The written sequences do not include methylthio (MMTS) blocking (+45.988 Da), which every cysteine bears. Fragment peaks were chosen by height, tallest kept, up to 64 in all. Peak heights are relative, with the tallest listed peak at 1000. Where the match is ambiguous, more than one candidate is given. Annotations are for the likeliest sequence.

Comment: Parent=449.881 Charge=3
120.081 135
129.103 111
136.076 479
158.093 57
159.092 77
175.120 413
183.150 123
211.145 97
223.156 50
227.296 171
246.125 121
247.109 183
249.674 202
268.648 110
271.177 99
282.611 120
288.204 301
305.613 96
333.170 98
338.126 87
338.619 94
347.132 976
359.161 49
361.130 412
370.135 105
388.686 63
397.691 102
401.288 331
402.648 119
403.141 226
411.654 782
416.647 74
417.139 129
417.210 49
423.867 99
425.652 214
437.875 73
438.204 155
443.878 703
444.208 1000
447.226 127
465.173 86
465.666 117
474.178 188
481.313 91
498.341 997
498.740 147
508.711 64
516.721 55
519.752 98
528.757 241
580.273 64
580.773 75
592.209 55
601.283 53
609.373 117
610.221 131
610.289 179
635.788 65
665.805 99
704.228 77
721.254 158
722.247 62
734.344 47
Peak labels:
175.120: y1 +R
288.204: y2 +L
401.288: y3 +L
498.341: y4 +P
249.674: y4++
397.691: y6++ +E[Cation:Ca]E
447.226: y7++ +V
528.757: y8++ +Y
610.289: y9++ +Y
721.254: b5
158.093: y1-NH3
271.177: y2-NH3
481.313: y4-NH3
609.373: y5-H2O
388.686: y6-H2O++
519.752: y8-H2O++
601.283: y9-H2O++
704.228: b5-NH3
443.878: parent-H2O+++
444.208: parent-NH3+++
183.150: int(PL-CO)
211.145: int(PL)
136.076: immonium Y
Match: QYYVEEPLLR, carrying a calcium ion in place of two protons (+37.947 Da) at an undetermined site, probability 90%
Observed mass: 1346.621 Da

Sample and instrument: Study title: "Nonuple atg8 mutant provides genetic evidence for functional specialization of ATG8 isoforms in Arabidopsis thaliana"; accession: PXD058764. The origin of the sample is Arabidopsis thaliana. Sample details: strain: Col-0; material: seedlings, 7-day-old; extract: streptavidin pull-down of biotinylated proteins, on-bead trypsin digest. The proteins had been digested by trypsin. Data were collected with HCD fragmentation on Orbitrap Exploris 480.